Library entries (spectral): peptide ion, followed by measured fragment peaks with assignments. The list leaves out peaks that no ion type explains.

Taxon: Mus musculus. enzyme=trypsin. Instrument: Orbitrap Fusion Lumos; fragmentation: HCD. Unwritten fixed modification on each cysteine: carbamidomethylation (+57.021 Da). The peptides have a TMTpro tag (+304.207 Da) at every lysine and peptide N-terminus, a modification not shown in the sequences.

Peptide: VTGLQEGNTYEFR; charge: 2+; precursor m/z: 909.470
120.081	10	immonium F
136.076	11	immonium Y
158.092	16	y1-NH3+
175.119	54	y1+
305.161	19	y2-NH3+
305.215	55	tag ion
322.188	58	y2+
376.288	52	a1+
404.283	100	b1+
505.332	16	b2+
562.354	26	b3+
614.295	13	y4+
675.437	29	b4+
715.339	14	y5+
803.496	18	b5+
812.362	15	y6-NH3+
886.412	35	y7+
932.541	10	b6+
1015.455	11	y8+
1103.600	10	b8+
1414.657	19	y12+
Match confidence: confident

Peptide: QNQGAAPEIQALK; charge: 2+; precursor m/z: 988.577
305.214	20	tag ion
405.278	27	a1+
433.272	30	b1+
451.319	79	y1+
547.315	20	b2+
564.402	26	y2+
635.443	32	y3+
675.375	31	b3+
732.395	44	b4+
803.433	61	b5+
846.474	24	a6+
874.469	100	b6+
1102.675	77	y7+
1213.642	23	b9+
Match confidence: confident

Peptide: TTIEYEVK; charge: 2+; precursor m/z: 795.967
136.076	5	immonium Y
305.215	29	tag ion
378.268	14	a1+
406.263	52	b1+
451.320	94	y1+
489.300	15	b2-H2O+
507.311	51	b2+
550.390	48	y2+
592.400	15	a3+
602.385	14	b3-H2O+
620.395	46	b3+
661.420	6	y3-H2O+
679.434	30	y3+
721.444	10	a4+
749.438	86	b4+
786.962	13	prec-H2O++
842.495	44	y4+
884.509	8	a5+
912.503	52	b5+
953.523	6	y5-H2O+
971.540	46	y5+
1013.553	11	a6+
1041.545	100	b6+
1084.626	15	y6+
1112.616	7	a7+
1140.613	44	b7+
1185.671	18	y7+
Match confidence: confident

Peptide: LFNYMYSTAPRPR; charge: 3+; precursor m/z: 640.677
104.053	13	immonium M
120.081	19	immonium F
136.076	100	immonium Y
158.093	10	y1-NH3+
175.119	12	y1+
272.172	14	y2+
305.215	26	tag ion
418.299	23	b1+
474.256	11	y8++
508.301	16	y4-NH3+
525.327	19	y4+
547.354	13	b2-H2O+
565.368	19	b2+
596.364	9	y5+
679.411	82	b3+
697.411	9	y6+
751.865	12	y12++
767.418	24	y7-NH3+
784.444	26	y7+
814.479	12	a4+
842.475	52	b4+
930.482	27	y8-NH3+
947.513	23	y8+
973.517	22	b5+
1061.524	13	y9-NH3+
Match confidence: confident

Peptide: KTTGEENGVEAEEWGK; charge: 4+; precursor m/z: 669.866
102.055	13	immonium E
159.092	47	immonium W
173.092	3	int EA-CO
183.076	5	int EA-H2O
201.087	11	int EA
241.082	6	int EE-H2O
259.093	7	int EE
305.215	7	tag ion
312.119	3	int EAE-H2O
330.130	5	int EAE
339.201	20	y3-NH3++
347.714	3	y3++
419.787	5	b2++
451.320	22	y1+
470.310	8	b3++
498.821	3	b4++
508.342	100	y2+
563.343	17	b5++
627.864	22	b6++
684.886	19	b7++
694.422	40	y3+
704.393	10	b8-H2O++
713.397	90	b8++
753.927	3	b9-H2O++
754.421	7	b9-NH3++
762.931	44	b9++
805.453	6	y4-H2O+
818.941	5	b10-NH3++
823.466	9	y4+
827.452	40	b10++
862.971	16	b11++
927.493	14	b12++
952.510	4	y5+
983.504	3	b13-NH3++
992.013	9	b13++
992.514	14	b13++ isotope
Match confidence: confident